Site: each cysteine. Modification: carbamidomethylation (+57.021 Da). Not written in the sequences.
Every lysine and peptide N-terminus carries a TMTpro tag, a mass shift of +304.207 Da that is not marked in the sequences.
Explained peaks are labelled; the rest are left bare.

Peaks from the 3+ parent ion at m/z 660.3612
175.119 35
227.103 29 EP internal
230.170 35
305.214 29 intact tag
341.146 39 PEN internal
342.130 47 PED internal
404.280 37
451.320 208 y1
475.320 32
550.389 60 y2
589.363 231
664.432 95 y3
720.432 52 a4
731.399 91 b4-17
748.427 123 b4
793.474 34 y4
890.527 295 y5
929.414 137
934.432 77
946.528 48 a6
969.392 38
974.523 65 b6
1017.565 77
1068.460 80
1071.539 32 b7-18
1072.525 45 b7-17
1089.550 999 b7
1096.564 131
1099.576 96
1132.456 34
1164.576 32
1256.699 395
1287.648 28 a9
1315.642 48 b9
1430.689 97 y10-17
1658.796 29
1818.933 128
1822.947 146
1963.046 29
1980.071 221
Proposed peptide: RASEPEDPENVK - near certain, 99%
Elemental formula: C72[13C]14H141N19[15N]4O29
Calculated mass: 1978.0617 Da
Mass error: +0.1 ppm
Intensity explained: 55%
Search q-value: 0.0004
Protein match: Eukaryotic translation initiation factor 4 gamma 1 isoform X1 (EIF4G1, A0A9F5MUZ6)
Protein positions: 732-743
Stretches of unproven order: R1-E4, P5-E6

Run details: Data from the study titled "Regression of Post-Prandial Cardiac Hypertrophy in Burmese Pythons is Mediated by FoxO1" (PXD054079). Sample source (organism): Python bivittatus. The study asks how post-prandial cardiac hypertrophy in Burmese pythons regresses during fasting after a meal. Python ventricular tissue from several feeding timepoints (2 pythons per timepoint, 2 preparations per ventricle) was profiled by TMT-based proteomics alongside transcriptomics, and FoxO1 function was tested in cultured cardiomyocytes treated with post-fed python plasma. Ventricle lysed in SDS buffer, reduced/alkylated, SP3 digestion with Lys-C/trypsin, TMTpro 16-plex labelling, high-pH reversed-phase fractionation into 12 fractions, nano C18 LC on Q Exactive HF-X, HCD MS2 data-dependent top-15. Proteolytic enzyme: trypsin. MS/MS acquired on Q Exactive HF-X. Fragment peaks have been charge-reduced to 1+ wherever their charge could be determined.